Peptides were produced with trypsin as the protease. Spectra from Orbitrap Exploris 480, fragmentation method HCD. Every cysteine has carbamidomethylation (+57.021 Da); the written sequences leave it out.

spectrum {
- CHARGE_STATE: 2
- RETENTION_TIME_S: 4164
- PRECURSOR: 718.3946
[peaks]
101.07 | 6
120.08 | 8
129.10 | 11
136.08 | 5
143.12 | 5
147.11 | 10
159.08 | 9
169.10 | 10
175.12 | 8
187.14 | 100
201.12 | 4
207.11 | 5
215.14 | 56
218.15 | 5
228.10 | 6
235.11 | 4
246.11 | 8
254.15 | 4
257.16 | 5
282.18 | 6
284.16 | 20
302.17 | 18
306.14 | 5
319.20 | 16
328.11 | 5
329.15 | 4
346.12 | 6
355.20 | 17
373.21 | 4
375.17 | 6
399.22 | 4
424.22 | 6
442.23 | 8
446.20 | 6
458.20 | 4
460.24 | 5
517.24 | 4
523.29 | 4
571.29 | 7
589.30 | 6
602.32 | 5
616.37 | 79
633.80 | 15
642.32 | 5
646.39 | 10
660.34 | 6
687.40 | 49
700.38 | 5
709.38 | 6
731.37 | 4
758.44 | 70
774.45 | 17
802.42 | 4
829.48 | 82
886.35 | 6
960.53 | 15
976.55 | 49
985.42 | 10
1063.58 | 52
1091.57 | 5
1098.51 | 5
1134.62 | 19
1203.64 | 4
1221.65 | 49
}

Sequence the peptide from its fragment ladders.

With m/z 718.3946 and charge 2+, the precursor has a neutral mass of 1434.775 Da.

y ions read from the C-terminal end; the starting point is water plus a proton (19.018):
y1 147.11: +128.09 = K
y2 218.15: +71.04 = A
y3 319.20: +101.05 = T
y 616.37: +297.17 = an unassigned stretch
y 687.40: +71.03 = A
y 758.44: +71.04 = A
y 829.48: +71.04 = A
y 976.55: +147.07 = F
y 1063.58: +87.03 = S
y 1134.62: +71.04 = A
y 1221.65: +87.03 = S
MH+ - last y ion: 214.13 = a gap (could be L/I + T, in either order)

Take a proton (1.007) as the start and read the b series from the N-terminus:
b2 215.14: +214.13 = a gap (could be L/I + T, in either order)
b3 302.17: +87.03 = S
b4 373.21: +71.04 = A
b5 460.24: +87.03 = S

Together the steps give {214.13}SASFAAA{297.17}TAK, with each open stretch written as its mass.

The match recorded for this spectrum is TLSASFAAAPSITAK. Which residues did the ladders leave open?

- TL: calculated 214.132, observed 214.13
- PSI: calculated 297.169, observed 297.17
Whole peptide: calculated 1434.772 Da, measured 1434.775.

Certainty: very strong, 99%
Explained peaks: 147.11 (y1), 218.15 (y2), 319.20 (y3), 616.37 (y6), 687.40 (y7), 758.44 (y8), 829.48 (y9), 976.55 (y10), 1063.58 (y11), 1134.62 (y12), 1221.65 (y13), 215.14 (b2), 302.17 (b3), 373.21 (b4), 460.24 (b5), 129.10 (y1-H2O), 201.12 (y2-NH3), 523.29 (y11-H2O 2+), 1203.64 (y13-H2O), 602.32 (y13-H2O 2+), 284.16 (b3-H2O), 355.20 (b4-H2O), 442.23 (b5-H2O), 589.30 (b6-H2O), 660.34 (b7-H2O), 731.37 (b8-H2O), 802.42 (b9-H2O), 187.14 (a2), 159.08 (int(SA)), 169.10 (int(AP)), 207.11 (int(SF-CO)), 228.10 (int(SAS-H2O)), 235.11 (int(SF)), 246.11 (int(SAS)), 306.14 (int(ASF)), 399.22 (int(PSIT)), 120.08 (imm(F))
Probable co-eluting peptide: ESEMWQTAVTVR, 2+, precursor 718.85. Ions: 175.12 (y1), 346.12 (b3), 646.39 (y6), 774.45 (y7), 960.53 (y8), 1091.57 (y9)